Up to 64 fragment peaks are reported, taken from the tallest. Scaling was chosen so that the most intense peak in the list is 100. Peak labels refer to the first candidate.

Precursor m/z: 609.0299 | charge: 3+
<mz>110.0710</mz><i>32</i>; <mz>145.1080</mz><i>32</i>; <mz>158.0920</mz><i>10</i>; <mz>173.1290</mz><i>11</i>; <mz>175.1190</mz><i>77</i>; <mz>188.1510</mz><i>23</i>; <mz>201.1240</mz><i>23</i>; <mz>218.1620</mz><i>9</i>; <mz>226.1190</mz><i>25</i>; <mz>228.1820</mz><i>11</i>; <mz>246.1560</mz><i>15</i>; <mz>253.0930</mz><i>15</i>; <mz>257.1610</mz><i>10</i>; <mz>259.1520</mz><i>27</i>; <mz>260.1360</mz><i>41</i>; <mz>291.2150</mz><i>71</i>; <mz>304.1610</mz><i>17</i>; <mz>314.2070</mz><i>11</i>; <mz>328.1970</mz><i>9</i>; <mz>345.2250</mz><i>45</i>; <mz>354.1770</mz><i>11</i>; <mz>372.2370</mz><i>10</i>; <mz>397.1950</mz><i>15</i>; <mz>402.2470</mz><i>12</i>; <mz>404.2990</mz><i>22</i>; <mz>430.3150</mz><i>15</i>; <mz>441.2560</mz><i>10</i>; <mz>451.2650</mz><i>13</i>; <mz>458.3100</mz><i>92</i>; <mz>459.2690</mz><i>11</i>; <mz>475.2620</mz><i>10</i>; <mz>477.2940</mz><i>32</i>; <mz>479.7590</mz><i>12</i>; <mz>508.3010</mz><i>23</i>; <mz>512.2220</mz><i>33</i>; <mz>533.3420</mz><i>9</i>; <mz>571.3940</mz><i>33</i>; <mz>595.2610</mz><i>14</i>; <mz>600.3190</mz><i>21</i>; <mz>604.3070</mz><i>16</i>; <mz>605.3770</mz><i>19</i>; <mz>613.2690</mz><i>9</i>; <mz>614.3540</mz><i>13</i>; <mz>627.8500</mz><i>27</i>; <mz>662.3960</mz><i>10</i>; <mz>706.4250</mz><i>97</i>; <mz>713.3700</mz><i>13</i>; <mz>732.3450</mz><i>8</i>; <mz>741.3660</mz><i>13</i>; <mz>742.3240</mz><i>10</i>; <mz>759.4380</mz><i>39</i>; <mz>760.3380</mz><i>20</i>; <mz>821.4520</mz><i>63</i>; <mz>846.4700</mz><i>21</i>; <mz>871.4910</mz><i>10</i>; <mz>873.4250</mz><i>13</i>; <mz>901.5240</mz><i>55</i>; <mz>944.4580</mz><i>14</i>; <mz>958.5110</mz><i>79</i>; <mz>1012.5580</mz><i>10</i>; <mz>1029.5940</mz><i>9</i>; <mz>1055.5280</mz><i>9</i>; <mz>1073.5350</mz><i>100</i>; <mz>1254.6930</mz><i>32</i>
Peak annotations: 175.1190: y1 | 304.1610: y2 | 901.5240: y6 | 451.2650: y6(2+) | 1254.6930: y9 | 627.8500: y9(2+) | 246.1560: b1 | 345.2250: b2 | 458.3100: b3 | 571.3940: b4 | 158.0920: y1-17 | 1012.5580: y7-17 | 218.1620: a1 | 430.3150: a3 | 354.1770: internal-PQQ | 145.1080: intact tag
Leading candidate: [iTRAQ4plex]-TVLIPQQPVK[iTRAQ4plex]EER, very high
Chemical formula: C76[13C]6H141N21[15N]2O23; Intensity explained: 30%; Bond coverage: 7 of 12; Protein match: Fibrous sheath-interacting protein 2 (Fsip2, A2ARZ3); Protein positions: 5741-5753; Observed mass: 1824.068 Da; Order not shown by the fragments: P5-Q7, P8-E11

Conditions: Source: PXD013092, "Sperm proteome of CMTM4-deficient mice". Material from Mus musculus was analysed. The sample: material: sperm; itraq mix: Cmtm4 knockout and wild type. enzyme=trypsin. Instrument for these spectra: Q Exactive.